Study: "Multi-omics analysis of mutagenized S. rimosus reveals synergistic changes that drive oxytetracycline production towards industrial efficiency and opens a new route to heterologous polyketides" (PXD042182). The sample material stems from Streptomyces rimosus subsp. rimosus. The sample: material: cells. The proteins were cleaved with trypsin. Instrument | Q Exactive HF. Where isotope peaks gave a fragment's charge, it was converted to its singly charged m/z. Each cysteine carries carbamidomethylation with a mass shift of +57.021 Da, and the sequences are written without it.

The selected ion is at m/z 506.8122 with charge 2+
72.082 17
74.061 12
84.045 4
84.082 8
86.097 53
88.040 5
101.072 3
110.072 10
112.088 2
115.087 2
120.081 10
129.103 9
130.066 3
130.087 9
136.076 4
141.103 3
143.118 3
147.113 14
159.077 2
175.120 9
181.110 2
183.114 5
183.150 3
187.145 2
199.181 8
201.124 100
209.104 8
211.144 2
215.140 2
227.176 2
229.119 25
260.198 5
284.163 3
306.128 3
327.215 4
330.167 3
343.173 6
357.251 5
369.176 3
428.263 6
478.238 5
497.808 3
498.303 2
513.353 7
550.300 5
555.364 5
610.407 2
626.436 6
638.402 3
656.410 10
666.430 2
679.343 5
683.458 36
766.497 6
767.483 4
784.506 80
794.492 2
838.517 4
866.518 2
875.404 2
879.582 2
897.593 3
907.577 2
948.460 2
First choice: DLTGIRPLK
Chance of being right: 0.99
PTMs: none | Precursor mass error: +2.1 ppm | Intensity explained: 74% | Bonds covered: 8 of 8 | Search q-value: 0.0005 | From protein: Phosphomannomutase/phosphoglucomutase (algC, A0ABY3Z534) | Location: 166-174 | Organism: Streptomyces rimosus | Neutral mass: 1011.610 Da
Marked peaks: 74.061 imm. T, 84.082 imm. K-NH3, 86.097 imm. L/I, 88.040 a1, 112.088 imm. R-NH3, 129.103 y1-H2O, 130.087 y1-NH3, 147.113 y1, 159.077 TG internal, 183.150 PL-CO internal, 187.145 LT-CO internal, 201.124 a2, 211.144 PL internal, 215.140 LT internal, 229.119 b2, 260.198 y2, 327.215 GIR internal, 330.167 b3, 357.251 y3, 369.176 b4-H2O, 428.263 TGIR internal, 497.808 parent-H2O(2+), 498.303 parent-NH3(2+), 513.353 y4, 626.436 y5, 666.430 y6-NH3, 683.458 y6, 766.497 y7-H2O, 767.483 y7-NH3, 784.506 y7, 838.517 a8, 866.518 b8, 879.582 y8-H2O, 897.593 y8